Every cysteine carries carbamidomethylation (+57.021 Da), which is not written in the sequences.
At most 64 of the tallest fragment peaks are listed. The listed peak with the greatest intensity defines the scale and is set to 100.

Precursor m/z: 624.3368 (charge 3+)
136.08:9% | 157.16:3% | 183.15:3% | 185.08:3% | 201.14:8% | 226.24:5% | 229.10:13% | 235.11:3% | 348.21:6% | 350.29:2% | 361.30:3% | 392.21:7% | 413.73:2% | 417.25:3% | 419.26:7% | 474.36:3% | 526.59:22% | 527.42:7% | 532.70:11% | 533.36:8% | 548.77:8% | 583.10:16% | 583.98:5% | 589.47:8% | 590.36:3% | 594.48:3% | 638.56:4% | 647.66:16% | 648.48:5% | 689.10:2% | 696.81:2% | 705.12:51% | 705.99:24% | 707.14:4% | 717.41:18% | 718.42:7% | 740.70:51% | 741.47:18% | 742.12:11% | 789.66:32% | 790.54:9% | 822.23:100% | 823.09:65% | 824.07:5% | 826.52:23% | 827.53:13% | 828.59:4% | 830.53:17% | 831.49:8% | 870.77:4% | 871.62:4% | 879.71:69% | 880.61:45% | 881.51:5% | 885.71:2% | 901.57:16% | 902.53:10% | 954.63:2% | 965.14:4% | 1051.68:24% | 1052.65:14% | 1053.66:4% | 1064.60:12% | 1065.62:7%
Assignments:
826.52	y7
413.73	y7^2
954.63	y8 +K
1051.68	y9 +P
526.59	y9^2
583.10	y10^2 +L
647.66	y11^2 +E
705.12	y12^2 +D
740.70	y13^2 +A
822.23	y14^2 +Y
548.77	y14^3
879.71	y15^2 +D
229.10	b2 +LD
392.21	b3 +Y
157.16	y1-H2O
201.14	a2
136.08	imm(Y)
827.53	y7 13C
1052.65	y9 13C
Peptide: LDYADELPKPEQLAIR, 99%
Modified residues: none
Precursor error: +2.6 ppm
Cleavages seen: 9 of 15
Taxon: Homo sapiens
Precursor neutral mass: 1869.989 Da
Peptide ends: one end was not made by the enzyme
Order not fixed by the main ion series: P10-R16

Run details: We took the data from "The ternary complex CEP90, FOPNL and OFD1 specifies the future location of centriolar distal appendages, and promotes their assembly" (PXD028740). Sample species: Homo sapiens. Sample conditions: strain: HEK293 Flp-In T-REx; material: centrosome-nucleus complexes; extract: streptavidin pull-down (BioID). Cleavage enzyme: trypsin. Precursors were fragmented using CID; instrument: Orbitrap Fusion. Fragment masses are of low resolution, good to about 0.5 m/z.